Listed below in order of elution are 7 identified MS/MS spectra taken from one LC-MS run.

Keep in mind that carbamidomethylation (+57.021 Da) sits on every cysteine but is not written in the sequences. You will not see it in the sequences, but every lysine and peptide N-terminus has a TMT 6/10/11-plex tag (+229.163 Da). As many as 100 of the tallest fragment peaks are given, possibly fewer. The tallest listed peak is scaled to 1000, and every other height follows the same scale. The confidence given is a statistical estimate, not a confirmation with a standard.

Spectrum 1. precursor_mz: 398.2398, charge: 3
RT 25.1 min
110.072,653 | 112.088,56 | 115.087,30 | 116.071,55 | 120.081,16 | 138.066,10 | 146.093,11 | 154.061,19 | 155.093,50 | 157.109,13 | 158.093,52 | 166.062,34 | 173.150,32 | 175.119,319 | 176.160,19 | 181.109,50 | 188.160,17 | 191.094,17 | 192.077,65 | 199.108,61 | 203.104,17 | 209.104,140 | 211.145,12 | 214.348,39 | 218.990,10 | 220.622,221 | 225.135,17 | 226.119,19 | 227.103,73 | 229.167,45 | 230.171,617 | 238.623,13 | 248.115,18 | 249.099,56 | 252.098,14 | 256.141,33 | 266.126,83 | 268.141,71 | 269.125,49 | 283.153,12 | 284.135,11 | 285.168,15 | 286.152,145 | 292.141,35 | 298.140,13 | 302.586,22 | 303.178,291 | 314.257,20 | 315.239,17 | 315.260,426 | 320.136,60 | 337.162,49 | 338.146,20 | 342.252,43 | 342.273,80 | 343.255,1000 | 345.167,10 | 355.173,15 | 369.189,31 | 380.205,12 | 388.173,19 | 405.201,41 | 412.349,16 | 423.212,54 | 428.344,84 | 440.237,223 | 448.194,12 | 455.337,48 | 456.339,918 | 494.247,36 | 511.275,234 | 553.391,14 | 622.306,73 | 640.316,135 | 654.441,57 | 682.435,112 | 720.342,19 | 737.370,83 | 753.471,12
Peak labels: imm(H) at 110.07 | imm(R-NH3) at 112.09 | y1-H2O at 157.11 | y1-NH3 at 158.09 | y1 at 175.12 | internal AH-CO at 181.11 | internal PE-CO at 199.11 | internal AH at 209.10 | internal LP at 211.15 | y3++ at 220.62 | internal PE at 227.10 | whole tag at 230.17 | y4++ at 256.14 | internal HQ at 266.13 | y2-H2O at 285.17 | y2-NH3 at 286.15 | internal PEA at 298.14 | y2 at 303.18 | a1 at 315.26 | internal EAH-H2O at 320.14 | internal AHQ at 337.16 | internal EAH at 338.15 | b1 at 343.26 | y6++ at 369.19 | y3-NH3 at 423.21 | a2 at 428.34 | y3 at 440.24 | b2 at 456.34 | y4-NH3 at 494.25 | y4 at 511.28 | b3 at 553.39 | y5-H2O at 622.31 | y5 at 640.32 | a4 at 654.44 | b4 at 682.44 | y6-NH3 at 720.34 | y6 at 737.37 | b5 at 753.47
Top hit: ILPEAHQR [99%]
Modifications: only the fixed ones
Chemical formula: C50[13C]4H90N15[15N]O14
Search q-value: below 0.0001
Protein's organism: Mus musculus
Measured neutral mass: 1191.698 Da

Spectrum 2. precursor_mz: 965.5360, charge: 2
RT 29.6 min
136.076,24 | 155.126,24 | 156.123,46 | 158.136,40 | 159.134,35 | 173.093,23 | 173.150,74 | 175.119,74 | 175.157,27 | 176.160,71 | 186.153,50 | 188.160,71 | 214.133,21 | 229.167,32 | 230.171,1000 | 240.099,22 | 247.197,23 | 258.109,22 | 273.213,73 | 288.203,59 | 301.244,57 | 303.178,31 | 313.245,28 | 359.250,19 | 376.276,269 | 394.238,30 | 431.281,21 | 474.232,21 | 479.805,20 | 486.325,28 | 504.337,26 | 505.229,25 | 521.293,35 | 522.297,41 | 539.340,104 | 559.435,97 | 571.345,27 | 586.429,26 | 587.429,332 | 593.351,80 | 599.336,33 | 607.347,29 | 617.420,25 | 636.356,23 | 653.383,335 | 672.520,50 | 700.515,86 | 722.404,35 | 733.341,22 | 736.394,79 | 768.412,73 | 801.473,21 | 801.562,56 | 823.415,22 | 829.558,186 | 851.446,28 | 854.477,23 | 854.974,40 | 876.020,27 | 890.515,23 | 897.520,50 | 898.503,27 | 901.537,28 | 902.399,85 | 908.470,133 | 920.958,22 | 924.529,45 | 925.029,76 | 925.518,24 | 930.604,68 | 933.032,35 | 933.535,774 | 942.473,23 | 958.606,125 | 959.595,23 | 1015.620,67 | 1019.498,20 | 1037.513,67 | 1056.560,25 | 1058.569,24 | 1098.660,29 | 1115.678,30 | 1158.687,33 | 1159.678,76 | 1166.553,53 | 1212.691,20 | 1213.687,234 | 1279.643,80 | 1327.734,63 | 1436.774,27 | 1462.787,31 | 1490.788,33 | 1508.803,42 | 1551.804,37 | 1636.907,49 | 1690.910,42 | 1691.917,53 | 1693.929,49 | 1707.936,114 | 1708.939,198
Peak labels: imm(Y) at 136.08 | whole tag at 230.17 | y1-NH3 at 359.25 | y1 at 376.28 | y2 at 539.34 | a1 at 559.44 | b1 at 587.43 | y3-NH3 at 636.36 | y3 at 653.38 | a2 at 672.52 | b2 at 700.52 | y4 at 768.41 | a3 at 801.56 | b3 at 829.56 | y5-CH4SO at 851.45 | y6-CH4SO at 908.47 | a4 at 930.60 | precursor-CH4SO++ at 933.54 | b4 at 958.61 | b5 at 1015.62 | y7-CH4SO at 1037.51 | b6-CH4SO at 1098.66 | y8-CH4SO at 1166.55 | b7-CH4SO at 1213.69 | y9-CH4SO at 1279.64 | b8-CH4SO at 1327.73 | b9-CH4SO at 1490.79
Top hit: KLEEGM(+15.99)DNYK [99%]
Modifications: oxidation on M6
Chemical formula: C76[13C]12H143N16[15N]3O26S
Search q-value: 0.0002
Protein's organism: Mus musculus
Measured neutral mass: 1929.057 Da

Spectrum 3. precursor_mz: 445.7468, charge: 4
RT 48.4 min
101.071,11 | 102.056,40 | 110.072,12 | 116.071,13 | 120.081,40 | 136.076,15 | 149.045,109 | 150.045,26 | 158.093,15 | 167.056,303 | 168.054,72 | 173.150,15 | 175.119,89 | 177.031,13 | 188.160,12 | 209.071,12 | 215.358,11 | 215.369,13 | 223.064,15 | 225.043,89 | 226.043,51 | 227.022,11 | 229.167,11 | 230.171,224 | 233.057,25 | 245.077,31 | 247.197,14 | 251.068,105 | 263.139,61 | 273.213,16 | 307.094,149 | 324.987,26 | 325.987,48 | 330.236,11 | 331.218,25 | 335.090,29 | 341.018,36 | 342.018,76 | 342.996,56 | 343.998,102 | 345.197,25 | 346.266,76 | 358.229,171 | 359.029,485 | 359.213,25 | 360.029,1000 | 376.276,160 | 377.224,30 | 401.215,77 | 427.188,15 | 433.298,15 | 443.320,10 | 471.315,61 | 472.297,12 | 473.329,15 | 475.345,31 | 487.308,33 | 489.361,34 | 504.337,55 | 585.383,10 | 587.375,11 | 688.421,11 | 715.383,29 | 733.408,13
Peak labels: imm(Q) at 101.07 | imm(E) at 102.06 | whole tag at 230.17 | a1 at 330.24 | b1 at 358.23 | y1 at 376.28 | a2 at 443.32 | b2 at 471.32 | y2-NH3 at 487.31 | y2 at 504.34 | y3-CH4SO at 587.38 | y4-CH4SO at 688.42 | b4 at 715.38
Top hit: QLEDELATM(+15.99)QK [90%]
Modifications: oxidation on M9
Chemical formula: C70[13C]8H132N16[15N]2O26S
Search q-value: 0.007
Protein's organism: Mus musculus
Measured neutral mass: 1778.958 Da

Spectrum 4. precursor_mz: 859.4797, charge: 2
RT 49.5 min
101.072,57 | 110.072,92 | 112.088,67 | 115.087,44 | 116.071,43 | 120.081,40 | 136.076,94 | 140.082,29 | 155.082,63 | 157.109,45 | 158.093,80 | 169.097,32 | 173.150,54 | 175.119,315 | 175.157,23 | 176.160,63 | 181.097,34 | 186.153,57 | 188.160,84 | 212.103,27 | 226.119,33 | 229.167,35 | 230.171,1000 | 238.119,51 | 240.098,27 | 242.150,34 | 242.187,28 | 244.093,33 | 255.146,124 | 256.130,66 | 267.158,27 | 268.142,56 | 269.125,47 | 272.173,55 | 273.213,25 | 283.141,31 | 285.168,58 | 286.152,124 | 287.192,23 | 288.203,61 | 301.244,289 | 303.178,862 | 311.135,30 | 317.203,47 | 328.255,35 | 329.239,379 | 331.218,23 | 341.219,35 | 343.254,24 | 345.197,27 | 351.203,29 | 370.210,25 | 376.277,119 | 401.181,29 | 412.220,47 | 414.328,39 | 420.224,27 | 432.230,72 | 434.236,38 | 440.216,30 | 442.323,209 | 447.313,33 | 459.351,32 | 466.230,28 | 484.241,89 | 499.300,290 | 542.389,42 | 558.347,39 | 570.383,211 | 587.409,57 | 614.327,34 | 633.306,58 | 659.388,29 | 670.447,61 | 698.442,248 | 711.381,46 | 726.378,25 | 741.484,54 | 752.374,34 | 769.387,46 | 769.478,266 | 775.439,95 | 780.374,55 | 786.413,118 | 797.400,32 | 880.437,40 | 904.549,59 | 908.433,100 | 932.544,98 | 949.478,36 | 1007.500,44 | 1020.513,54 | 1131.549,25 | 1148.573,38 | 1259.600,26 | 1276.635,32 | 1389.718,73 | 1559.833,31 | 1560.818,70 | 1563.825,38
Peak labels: imm(Q) at 101.07 | imm(R-NH3) at 112.09 | imm(Y) at 136.08 | internal PG at 155.08 | y1-H2O at 157.11 | y1-NH3 at 158.09 | y1 at 175.12 | whole tag at 230.17 | internal PGT-H2O at 238.12 | internal LQ at 242.15 | internal DQ at 244.09 | internal PGT at 256.13 | y2-H2O at 285.17 | y2-NH3 at 286.15 | a1 at 301.24 | y2 at 303.18 | b1 at 329.24 | internal LQQ at 370.21 | y3-NH3 at 401.18 | a2 at 414.33 | b2 at 442.32 | internal PGTID at 484.24 | a3 at 542.39 | b3 at 570.38 | y5-H2O at 614.33 | a4 at 670.45 | b4 at 698.44 | a5 at 741.48 | y7-NH3 at 769.39 | b5 at 769.48 | y7 at 786.41 | a6 at 904.55 | b6 at 932.54 | y8 at 949.48 | y9 at 1020.51 | y10-NH3 at 1131.55 | y10 at 1148.57 | y11-NH3 at 1259.60 | y11 at 1276.64 | y12 at 1389.72
Top hit: VLQQAYPGTIDQR [99%]
Modifications: only the fixed ones
Chemical formula: C73[13C]4H125N20[15N]O23
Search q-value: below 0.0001
Protein's organism: Mus musculus
Measured neutral mass: 1716.945 Da

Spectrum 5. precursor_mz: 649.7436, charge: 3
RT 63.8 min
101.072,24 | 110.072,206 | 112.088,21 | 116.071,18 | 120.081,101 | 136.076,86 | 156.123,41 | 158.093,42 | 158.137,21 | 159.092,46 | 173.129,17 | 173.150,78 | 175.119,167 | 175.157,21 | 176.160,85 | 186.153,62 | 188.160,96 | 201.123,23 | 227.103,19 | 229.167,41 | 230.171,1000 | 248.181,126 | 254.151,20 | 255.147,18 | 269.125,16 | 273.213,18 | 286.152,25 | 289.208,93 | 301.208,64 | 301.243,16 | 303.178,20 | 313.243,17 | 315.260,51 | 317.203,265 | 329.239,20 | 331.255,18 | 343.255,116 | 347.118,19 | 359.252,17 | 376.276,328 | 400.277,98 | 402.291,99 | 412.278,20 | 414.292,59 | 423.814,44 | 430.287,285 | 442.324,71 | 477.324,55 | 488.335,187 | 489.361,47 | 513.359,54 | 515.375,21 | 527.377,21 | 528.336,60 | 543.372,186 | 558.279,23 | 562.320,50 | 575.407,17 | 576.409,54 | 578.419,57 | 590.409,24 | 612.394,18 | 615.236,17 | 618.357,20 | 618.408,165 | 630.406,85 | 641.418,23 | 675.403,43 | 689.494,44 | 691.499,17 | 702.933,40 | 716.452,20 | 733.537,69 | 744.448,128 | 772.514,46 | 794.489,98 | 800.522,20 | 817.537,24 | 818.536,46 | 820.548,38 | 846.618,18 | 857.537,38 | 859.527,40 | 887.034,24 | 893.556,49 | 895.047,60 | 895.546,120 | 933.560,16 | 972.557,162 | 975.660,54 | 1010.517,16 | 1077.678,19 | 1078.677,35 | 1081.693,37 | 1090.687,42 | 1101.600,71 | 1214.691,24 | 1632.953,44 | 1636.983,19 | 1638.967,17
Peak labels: whole tag at 230.17 | a1 at 289.21 | b1 at 317.20 | y1-NH3 at 359.25 | y1 at 376.28 | a2 at 402.29 | b2-H2O at 412.28 | y3++ at 423.81 | b2 at 430.29 | y4++ at 488.34 | a3 at 515.38 | b3 at 543.37 | b4-H2O at 612.39 | b4 at 630.41 | y8++ at 702.93 | a5 at 716.45 | y2 at 733.54 | b5 at 744.45 | y3 at 846.62 | b6 at 857.54 | b7 at 972.56 | y4 at 975.66 | y5 at 1090.69 | b8 at 1101.60 | b9 at 1214.69
Top hit: SLLSNLDEIKK [99%]
Modifications: only the fixed ones
Chemical formula: C79[13C]12H158N17[15N]3O25
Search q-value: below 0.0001
Protein's organism: Mus musculus
Measured neutral mass: 1946.209 Da

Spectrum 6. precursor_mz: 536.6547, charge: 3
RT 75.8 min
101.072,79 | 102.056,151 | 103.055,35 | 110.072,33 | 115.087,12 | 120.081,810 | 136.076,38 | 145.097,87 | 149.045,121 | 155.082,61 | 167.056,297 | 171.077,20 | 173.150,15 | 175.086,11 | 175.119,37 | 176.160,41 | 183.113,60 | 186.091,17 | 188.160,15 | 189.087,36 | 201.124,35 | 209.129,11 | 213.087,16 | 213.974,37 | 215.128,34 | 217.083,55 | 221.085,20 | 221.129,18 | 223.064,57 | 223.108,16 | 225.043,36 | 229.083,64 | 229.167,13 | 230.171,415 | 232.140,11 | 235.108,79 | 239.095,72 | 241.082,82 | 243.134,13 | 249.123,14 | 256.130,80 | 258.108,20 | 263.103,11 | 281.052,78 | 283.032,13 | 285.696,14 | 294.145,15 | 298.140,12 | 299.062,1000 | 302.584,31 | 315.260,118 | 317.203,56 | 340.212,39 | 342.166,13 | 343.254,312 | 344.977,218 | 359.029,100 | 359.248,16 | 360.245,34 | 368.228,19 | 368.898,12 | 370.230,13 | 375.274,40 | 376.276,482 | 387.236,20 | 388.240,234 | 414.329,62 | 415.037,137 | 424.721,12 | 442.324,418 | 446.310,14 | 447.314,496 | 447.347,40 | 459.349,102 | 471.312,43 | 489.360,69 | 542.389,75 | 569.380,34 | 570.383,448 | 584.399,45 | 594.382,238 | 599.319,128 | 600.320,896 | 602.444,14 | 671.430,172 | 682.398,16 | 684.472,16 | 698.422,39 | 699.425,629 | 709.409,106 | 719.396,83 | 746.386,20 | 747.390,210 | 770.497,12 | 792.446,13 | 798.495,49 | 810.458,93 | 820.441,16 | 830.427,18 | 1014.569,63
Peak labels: imm(Q) at 101.07 | imm(E) at 102.06 | imm(F) at 120.08 | internal VT-H2O at 183.11 | internal TD-CO at 189.09 | internal VT at 201.12 | internal TD at 217.08 | whole tag at 230.17 | internal DF-CO at 235.11 | internal QE at 258.11 | internal DF at 263.10 | a1 at 315.26 | b1 at 343.25 | y1-NH3 at 359.25 | y1 at 376.28 | a2 at 414.33 | b2 at 442.32 | y2 at 447.31 | a3 at 542.39 | b3 at 570.38 | y3 at 594.38 | a4 at 671.43 | b4-NH3 at 682.40 | b4 at 699.43 | y4 at 709.41 | a5 at 770.50 | y5-H2O at 792.45 | b5 at 798.50 | y5 at 810.46 | b7 at 1014.57
Top hit: LVQEVTDFAK [99%]
Modifications: only the fixed ones
Chemical formula: C68[13C]8H124N14[15N]2O21
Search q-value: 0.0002
Protein's organism: Mus musculus
Measured neutral mass: 1606.942 Da

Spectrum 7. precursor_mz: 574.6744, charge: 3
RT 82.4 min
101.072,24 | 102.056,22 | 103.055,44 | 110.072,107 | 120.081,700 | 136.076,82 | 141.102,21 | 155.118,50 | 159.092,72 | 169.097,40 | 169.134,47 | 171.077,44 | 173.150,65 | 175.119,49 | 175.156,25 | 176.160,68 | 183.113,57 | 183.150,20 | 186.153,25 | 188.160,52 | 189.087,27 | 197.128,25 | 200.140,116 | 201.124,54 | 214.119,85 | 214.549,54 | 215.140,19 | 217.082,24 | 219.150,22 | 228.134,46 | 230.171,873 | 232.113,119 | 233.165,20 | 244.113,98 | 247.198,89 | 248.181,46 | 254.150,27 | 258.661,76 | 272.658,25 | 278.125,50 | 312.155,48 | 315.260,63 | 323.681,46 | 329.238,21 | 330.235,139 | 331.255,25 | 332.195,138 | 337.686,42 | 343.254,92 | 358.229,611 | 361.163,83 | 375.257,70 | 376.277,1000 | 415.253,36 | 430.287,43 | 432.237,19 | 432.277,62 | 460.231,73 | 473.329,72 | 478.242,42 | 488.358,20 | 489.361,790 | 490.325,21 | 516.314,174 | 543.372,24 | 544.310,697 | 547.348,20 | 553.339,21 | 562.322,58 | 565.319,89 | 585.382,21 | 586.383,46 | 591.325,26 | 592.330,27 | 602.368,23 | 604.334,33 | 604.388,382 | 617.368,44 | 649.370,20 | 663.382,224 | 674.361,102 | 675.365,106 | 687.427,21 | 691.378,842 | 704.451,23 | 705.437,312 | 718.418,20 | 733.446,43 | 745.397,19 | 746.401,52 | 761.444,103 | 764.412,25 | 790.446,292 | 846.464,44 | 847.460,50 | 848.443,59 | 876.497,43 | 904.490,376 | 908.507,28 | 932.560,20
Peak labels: imm(Q) at 101.07 | imm(F) at 120.08 | imm(W) at 159.09 | internal TD-CO at 189.09 | internal IT-H2O at 197.13 | internal NI-CO at 200.14 | internal VN at 214.12 | internal IT at 215.14 | internal TD at 217.08 | internal NI at 228.13 | whole tag at 230.17 | a1 at 330.24 | b1 at 358.23 | y1 at 376.28 | y2 at 489.36 | y7++ at 516.31 | b2 at 544.31 | y3-H2O at 586.38 | y3 at 604.39 | a3 at 663.38 | y4-H2O at 687.43 | b3 at 691.38 | y4 at 705.44 | b4 at 790.45 | a5 at 876.50 | b5 at 904.49 | y6 at 932.56
Top hit: QWFVNITDIK [99%]
Modifications: only the fixed ones
Chemical formula: C76[13C]8H130N16[15N]2O20
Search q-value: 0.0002
Protein's organism: Mus musculus
Measured neutral mass: 1721.001 Da

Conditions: organism=Mus musculus. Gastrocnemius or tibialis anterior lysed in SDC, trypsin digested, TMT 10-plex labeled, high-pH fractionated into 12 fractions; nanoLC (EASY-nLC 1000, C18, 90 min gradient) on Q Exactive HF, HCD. Sample details: material: skeletal muscle. The protease used was trypsin. The peptides were measured on Q Exactive HF.